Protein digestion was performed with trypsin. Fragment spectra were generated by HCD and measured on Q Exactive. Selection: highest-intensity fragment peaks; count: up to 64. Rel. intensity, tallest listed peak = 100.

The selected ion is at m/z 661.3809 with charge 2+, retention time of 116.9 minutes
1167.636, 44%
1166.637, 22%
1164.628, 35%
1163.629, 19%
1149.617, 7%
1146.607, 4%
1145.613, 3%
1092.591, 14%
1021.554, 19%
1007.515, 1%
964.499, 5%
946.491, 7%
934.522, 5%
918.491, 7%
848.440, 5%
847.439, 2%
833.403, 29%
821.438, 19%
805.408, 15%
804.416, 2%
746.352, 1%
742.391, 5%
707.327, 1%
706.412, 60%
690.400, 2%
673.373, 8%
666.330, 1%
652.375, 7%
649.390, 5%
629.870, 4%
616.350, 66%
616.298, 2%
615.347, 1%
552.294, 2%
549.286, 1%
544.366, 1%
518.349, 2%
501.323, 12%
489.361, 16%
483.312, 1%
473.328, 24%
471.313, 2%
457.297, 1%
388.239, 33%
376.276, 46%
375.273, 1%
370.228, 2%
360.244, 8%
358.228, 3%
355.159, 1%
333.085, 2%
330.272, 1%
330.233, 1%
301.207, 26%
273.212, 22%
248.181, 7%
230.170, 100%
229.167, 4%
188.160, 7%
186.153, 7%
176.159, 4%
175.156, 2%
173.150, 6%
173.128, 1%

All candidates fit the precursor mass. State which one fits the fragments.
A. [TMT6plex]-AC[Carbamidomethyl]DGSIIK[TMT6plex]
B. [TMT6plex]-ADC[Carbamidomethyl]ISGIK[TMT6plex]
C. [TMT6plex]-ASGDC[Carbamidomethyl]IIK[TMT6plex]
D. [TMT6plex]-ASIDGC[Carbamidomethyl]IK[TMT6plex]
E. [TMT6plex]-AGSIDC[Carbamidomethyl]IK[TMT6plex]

D
The number of matched b and y ions is 6 for A, 6 for B, 8 for C, 14 for D and 9 for E.

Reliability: confident
Peak identities: 376.276 -> y1 +K[TMT6plex], 489.361 -> y2 +I, 649.390 -> y3 +C[Carbamidomethyl], 706.412 -> y4 +G, 821.438 -> y5 +D, 934.522 -> y6 +I, 1021.554 -> y7 +S, 301.207 -> b1 +[TMT6plex]-A, 388.239 -> b2 +S, 501.323 -> b3 +I, 616.350 -> b4 +D, 673.373 -> b5 +G, 833.403 -> b6 +C[Carbamidomethyl], 946.491 -> b7 +I, 804.416 -> y5-NH3, 370.228 -> b2-H2O, 483.312 -> b3-H2O, 273.212 -> a1, 360.244 -> a2, 473.328 -> a3, 805.408 -> a6, 918.491 -> a7, 652.375 -> prec-H2O²⁺, 333.085 -> internal-DGC[Carbamidomethyl], 230.170 -> tag ion